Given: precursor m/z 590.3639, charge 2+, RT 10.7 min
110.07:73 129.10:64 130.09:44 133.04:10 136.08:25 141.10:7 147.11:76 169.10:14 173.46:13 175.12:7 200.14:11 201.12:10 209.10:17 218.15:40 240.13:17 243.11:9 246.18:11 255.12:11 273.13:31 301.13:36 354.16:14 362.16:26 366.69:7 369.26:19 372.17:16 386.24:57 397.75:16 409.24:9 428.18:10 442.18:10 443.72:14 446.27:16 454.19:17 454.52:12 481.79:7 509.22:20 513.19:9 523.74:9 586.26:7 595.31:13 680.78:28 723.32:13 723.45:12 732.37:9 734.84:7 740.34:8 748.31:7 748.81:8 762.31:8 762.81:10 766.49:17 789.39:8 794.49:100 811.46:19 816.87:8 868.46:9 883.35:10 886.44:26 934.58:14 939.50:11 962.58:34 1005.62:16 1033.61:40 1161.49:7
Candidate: IVRPVSAAPAAK (confidence 99%)
PTMs: none; Precursor error: -0.2 ppm; Intensity explained: 50%; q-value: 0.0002; Precursor neutral mass: 1178.713 Da; Residues the ladder does not order: I1-R3, P4-A7
Fragment ions:
129.10: y(1)-18
130.09: y(1)-17
147.11: y(1)
200.14: y(2)-18
201.12: y(2)-17
218.15: y(2)
240.13: int. AAP
369.26: b(3)
386.24: y(4)
397.75: b(8)^2
446.27: b(9)^2
481.79: b(10)^2
723.45: b(7)
766.49: a(8)
794.49: b(8)
811.46: y(9)
934.58: a(10)
962.58: b(10)
1005.62: a(11)
1033.61: b(11)

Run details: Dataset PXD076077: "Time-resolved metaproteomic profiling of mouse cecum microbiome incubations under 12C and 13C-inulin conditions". The peptides result from digestion with trypsin. Instrument: Orbitrap Fusion; fragmentation: HCD.